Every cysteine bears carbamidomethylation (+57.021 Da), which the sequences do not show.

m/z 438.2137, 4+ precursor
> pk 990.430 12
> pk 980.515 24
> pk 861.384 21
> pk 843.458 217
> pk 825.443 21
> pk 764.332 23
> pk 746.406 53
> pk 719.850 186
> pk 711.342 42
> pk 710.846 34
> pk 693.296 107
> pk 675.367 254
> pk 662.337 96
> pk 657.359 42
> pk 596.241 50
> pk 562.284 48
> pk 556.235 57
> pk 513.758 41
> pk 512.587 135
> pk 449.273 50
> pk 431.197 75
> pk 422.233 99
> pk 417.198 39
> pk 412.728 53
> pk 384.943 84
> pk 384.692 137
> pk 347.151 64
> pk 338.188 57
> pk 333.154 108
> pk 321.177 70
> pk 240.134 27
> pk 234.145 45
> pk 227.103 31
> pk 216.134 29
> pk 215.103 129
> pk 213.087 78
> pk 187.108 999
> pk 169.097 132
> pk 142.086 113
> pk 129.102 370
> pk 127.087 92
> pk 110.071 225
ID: DVPDSQQHPAPEKSSK 0.99
Molecular formula: C73H116N22O28
Calculated monoisotopic mass: 1748.8329 Da
Error: -4.1 ppm
Explained intensity: 83%
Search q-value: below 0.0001
From protein: Bromodomain-containing protein 4 (BRD4, O60885)
Taxon: Homo sapiens
Observed mass: 1748.826 Da
Stretches of unproven order: D1-V2, S5-Q7, P11-E12, S15-K16
Marked peaks: H immonium (110.071) | y1-H2O (129.102) | internal-PA (169.097) | a2 (187.108) | internal-PD (213.087) | b2 (215.103) | y2-H2O (216.134) | internal-PE (227.103) | y2 (234.145) | y3 (321.177) | y6²⁺ (338.188) | y14⁴⁺ (384.692) | y14⁴⁺ iso1 (384.943) | y8²⁺ (422.233) | y4 (449.273) | y14³⁺ (512.587) | internal-PDSQQ (556.235) | y6-H2O (657.359) | y12²⁺ (662.337) | y6 (675.367) | internal-PDSQQH (693.296) | y13-H2O²⁺ (710.846) | y13-NH3²⁺ (711.342) | y13²⁺ (719.850) | y7 (746.406) | y8-H2O (825.443) | y8 (843.458) | y9 (980.515)

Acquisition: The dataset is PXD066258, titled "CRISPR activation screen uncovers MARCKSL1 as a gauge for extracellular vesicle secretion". The specimen is from Homo sapiens. The study asks how cells balance plasma membrane budding and late endosome fusion in extracellular vesicle release, following up a CRISPRa screen that identified MARCKSL1 as a regulator of CD63 surface display. These runs are gel bands from TurboID proximity biotinylation pull-downs used to find MARCKSL1 interaction partners in human cells. Digestion protease: trypsin. Fragmented using HCD.